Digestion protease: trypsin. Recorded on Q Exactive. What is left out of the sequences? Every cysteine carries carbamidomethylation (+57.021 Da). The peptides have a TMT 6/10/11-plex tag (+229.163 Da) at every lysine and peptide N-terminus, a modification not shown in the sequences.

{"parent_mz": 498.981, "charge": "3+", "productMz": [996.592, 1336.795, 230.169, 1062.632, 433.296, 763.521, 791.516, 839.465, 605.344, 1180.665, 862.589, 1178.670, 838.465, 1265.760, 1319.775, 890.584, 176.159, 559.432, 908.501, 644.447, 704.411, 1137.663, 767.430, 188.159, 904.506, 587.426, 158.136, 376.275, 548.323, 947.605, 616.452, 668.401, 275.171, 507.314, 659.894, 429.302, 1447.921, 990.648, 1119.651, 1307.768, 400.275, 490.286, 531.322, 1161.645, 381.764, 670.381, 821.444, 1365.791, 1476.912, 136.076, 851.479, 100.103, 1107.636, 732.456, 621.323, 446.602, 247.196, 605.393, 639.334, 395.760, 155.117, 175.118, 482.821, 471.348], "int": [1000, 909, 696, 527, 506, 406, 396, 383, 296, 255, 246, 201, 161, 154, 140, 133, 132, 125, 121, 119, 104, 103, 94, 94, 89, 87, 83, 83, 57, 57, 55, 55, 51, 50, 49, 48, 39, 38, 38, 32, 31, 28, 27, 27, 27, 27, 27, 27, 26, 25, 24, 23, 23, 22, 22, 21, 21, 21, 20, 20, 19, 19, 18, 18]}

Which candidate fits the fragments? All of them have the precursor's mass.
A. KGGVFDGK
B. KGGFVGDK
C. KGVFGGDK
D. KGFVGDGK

Candidate D: KGFVGDGK.

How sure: 0.99
Fragment annotation: 230.169 = cleaved tag, 376.275 = y1, 433.296 = y2, 548.323 = y3, 559.432 = a1, 587.426 = b1, 605.344 = y4, 616.452 = a2, 644.447 = b2, 704.411 = y5, 763.521 = a3, 791.516 = b3, 851.479 = y6, 862.589 = a4, 890.584 = b4, 908.501 = y7, 947.605 = b5, 1062.632 = b6, 1119.651 = b7